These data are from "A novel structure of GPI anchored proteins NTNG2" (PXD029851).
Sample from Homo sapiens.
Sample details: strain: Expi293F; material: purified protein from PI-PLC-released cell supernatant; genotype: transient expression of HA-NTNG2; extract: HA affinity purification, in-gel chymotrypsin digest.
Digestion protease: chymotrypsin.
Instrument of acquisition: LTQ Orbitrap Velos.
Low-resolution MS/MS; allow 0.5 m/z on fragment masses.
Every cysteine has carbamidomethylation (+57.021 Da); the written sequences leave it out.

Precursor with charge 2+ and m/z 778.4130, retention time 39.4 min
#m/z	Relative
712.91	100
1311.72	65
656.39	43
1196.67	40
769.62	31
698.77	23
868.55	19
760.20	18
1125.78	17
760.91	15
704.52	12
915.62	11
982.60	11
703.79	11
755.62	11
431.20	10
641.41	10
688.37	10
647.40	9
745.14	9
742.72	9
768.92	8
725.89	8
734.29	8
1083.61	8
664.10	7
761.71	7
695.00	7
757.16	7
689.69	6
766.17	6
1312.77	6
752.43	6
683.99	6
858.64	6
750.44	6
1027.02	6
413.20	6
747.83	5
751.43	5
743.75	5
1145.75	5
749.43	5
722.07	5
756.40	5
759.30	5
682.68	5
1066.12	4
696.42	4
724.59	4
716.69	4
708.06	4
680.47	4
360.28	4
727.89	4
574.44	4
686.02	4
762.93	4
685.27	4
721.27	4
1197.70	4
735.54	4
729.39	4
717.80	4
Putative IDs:
1) ESVDPLGGLNTIDIL | firm, 99%
Modifications: none
Molecular formula: C68H114N16O25
Theoretical neutral mass: 1554.8141 Da
Mass error: -1.7 ppm
Explained intensity: 39%
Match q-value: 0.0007
Residues the ladder does not order: E1-D4, P5-L6
Peak labels: 1311.72 b13, 1196.67 b12, 769.62 parent-H2O²⁺, 868.55 b9, 1125.78 y11, 915.62 y9, 982.60 b10, 755.62 b8, 431.20 b4, 641.41 b6, 688.37 y6, 1083.61 b11, 1312.77 b13 13C, 858.64 y8, 413.20 b4-H2O, 680.47 b7-H2O, 360.28 y3, 574.44 y5, 1197.70 b12 13C